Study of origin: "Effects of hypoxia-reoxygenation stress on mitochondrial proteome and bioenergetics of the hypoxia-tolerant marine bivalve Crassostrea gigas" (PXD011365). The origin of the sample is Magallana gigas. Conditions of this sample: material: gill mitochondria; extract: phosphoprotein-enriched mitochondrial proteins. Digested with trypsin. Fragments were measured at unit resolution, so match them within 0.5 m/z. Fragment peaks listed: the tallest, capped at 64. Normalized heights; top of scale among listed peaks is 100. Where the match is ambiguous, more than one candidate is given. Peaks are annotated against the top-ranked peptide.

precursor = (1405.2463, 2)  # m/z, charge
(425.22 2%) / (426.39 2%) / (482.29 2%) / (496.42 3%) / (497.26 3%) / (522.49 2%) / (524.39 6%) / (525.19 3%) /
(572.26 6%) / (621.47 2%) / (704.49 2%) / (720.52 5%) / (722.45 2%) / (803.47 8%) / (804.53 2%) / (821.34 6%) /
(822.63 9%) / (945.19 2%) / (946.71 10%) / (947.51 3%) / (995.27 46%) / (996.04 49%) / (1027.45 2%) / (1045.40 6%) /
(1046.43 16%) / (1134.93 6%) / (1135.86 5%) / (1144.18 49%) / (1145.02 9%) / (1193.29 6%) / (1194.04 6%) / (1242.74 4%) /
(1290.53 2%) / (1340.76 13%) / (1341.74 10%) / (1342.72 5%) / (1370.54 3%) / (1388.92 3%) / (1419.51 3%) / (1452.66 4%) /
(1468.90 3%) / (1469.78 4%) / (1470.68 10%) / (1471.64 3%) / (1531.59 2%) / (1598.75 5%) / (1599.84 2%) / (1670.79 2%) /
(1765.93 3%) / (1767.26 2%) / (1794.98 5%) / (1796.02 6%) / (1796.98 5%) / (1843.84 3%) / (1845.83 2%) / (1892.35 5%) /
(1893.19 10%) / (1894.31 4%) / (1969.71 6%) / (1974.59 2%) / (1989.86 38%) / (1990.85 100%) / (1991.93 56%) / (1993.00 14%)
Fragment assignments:
425.22  b4
496.42  a5
524.39  b5
572.26  y6
621.47  b6
720.52  b7
803.47  b8-18
804.53  b8-18 isotope
821.34  b8
946.71  y18^2
995.27  y19^2
1027.45  y10-18
1045.40  y10
1193.29  y23^2
1242.74  y24^2
1340.76  y13 or b13
1598.75  y15
1599.84  y15 isotope
1794.98  y17
1796.02  y17 isotope
Proposed peptides:
- VPEVVPVTPPPVEEPVVSEEQPATGVK | high, 98%
PTMs: none
Formula: C127H205N29O42
Mass error: -0.6 ppm
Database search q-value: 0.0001
Order taken from the database: V1-E3, P11-V12, E13-V17, S18-Q21, P22-K27